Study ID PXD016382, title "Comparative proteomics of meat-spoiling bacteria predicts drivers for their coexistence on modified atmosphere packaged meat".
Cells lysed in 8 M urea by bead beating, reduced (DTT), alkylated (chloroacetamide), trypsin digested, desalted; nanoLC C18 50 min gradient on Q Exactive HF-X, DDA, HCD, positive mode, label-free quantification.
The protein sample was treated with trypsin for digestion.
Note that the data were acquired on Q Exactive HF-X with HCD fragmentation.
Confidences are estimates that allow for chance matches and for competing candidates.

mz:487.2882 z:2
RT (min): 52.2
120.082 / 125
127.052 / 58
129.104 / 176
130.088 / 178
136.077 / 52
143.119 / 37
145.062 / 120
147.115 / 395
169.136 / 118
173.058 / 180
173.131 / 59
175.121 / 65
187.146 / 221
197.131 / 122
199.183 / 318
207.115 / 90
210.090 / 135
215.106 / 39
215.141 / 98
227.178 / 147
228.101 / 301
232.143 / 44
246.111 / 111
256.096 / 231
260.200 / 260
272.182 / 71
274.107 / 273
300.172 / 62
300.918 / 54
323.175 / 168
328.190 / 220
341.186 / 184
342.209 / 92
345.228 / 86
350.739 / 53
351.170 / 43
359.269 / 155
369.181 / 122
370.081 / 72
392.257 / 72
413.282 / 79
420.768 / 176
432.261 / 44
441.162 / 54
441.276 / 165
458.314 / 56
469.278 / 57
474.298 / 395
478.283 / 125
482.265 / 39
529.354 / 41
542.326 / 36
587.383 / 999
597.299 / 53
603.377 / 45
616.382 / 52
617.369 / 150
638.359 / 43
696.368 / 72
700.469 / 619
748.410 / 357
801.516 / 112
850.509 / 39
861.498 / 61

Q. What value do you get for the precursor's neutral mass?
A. Using (m/z − 1.00728) × 2, the mass is 972.562 Da.

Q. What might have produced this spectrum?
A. DGTLIDVIK (99%)

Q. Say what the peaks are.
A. 147.115 y1 +K, 260.200 y2 +I, 359.269 y3 +V, 474.298 y4 +D, 587.383 y5 +I, 700.469 y6 +L, 350.739 y6 2+, 801.516 y7 +T, 173.058 b2 +DG, 274.107 b3 +T, 129.104 y1-H2O, 130.088 y1-NH3, 392.257 y7-H2O 2+, 420.768 y8-H2O 2+, 256.096 b3-H2O, 369.181 b4-H2O, 482.265 b5-H2O, 597.299 b6-H2O, 696.368 b7-H2O, 145.062 a2, 246.111 a3, 478.283 p-H2O 2+, 187.146 int TL-CO, 197.131 int TL-H2O, 199.183 int LI-CO, 215.106 int DV, 215.141 int TL, 227.178 int LI, 328.190 int IDV, 342.209 int LID, 441.276 int LIDV

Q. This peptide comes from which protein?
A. Citrate lyase alpha chain (citF, A0AB35FZW9, Leuconostoc gelidum), residues 500 to 508; the same sequence is also encoded elsewhere (other genes: 2).

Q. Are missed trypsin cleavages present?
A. The peptide contains none.